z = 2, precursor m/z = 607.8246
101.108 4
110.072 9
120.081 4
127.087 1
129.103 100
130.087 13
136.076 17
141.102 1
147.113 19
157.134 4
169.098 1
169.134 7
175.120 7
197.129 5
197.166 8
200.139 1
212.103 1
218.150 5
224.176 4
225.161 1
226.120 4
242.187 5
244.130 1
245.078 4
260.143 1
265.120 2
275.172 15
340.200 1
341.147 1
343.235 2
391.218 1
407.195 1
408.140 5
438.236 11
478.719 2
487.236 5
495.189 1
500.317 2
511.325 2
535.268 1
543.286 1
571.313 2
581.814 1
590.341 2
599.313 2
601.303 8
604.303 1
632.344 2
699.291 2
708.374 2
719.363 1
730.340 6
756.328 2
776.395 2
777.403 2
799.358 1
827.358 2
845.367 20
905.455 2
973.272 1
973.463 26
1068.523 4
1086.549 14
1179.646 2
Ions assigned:
mz,ion
129.103,y1-18
973.463,y8
845.367,y7
147.113,y1
136.076,immonium Y
275.172,y3
1086.549,y9
130.087,y1-17
438.236,y4
601.303,y5
730.340,y6
218.150,y2
242.187,b2
408.140,internal DEY
487.236,y8^2+
101.108,a1
224.176,b2-18
245.078,internal DE
827.358,y7-18
599.313,precursor-17^2+
478.719,y8-17^2+
244.130,internal KD
200.139,y2-18
225.161,b2-17
535.268,y9-17^2+
Best match: KLKDEYYGAK (confident, 99%)
Mods: none
Chemical formula: C56H87N13O17
Theoretical neutral mass: 1213.6343 Da
Cleavages seen: 9 of 9
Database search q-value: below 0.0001
From protein: Nuclear segregation protein (NCU05304, Q7S8Z6)
Protein's organism: Neurospora crassa
Neutral mass: 1213.635 Da
Residues the ladder does not order: none

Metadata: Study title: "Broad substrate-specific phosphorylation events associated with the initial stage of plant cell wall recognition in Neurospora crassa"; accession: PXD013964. The sample comes from Neurospora crassa. Protease for the digest: trypsin. MS used: Q Exactive.